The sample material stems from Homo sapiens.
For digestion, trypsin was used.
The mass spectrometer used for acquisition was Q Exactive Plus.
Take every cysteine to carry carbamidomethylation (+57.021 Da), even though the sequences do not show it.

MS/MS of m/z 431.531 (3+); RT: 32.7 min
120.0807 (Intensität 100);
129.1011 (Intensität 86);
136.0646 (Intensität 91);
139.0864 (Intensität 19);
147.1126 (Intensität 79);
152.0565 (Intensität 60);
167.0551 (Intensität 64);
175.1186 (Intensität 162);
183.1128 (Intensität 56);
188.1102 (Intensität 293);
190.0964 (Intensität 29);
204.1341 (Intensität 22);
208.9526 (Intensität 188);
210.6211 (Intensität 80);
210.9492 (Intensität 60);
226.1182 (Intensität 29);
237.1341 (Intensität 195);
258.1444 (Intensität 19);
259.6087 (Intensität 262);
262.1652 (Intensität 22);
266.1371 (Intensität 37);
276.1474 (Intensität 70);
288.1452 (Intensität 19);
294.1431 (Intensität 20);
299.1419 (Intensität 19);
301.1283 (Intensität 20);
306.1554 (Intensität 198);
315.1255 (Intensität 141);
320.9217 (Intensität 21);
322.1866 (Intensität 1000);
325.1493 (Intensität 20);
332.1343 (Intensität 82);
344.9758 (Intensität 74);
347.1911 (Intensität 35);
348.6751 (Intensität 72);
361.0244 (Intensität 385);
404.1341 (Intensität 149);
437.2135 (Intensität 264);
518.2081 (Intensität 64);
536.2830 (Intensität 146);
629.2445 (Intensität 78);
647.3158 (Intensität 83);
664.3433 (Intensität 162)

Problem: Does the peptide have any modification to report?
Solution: Yep: phosphorylation on S3.

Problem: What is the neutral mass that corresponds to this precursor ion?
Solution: Result 1291.571 Da; calc: (m/z − 1.00728) × 3.

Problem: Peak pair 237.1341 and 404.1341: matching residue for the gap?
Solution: The gap comes to 167.0000. The residue that fits is serine (S) with phosphorylation, residue mass 166.9984.

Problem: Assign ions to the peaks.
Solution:
| m/z | ion |
|---|---|
| 175.1186 | y1 |
| 322.1866 | y2 |
| 437.2135 | y3 |
| 536.2830 | y4 |
| 664.3433 | y5 |
| 237.1341 | b2 |
| 404.1341 | b3 |
| 629.2445 | b5 |
| 315.1255 | b5++ |
| 647.3158 | y5-NH3 |
| 306.1554 | b3-H3PO4 |
| 266.1371 | b5-H3PO4++ |
| 226.1182 | internal-PQ |
| 120.0807 | immonium F |

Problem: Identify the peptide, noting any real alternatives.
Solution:
  VHS(ph)PQQVDFR [99%]

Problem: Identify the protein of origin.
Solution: Myosin light chain kinase, smooth muscle (MYLK, Q15746), residues 945 to 954.

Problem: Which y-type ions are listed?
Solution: y1, y2, y3, y4 and y5.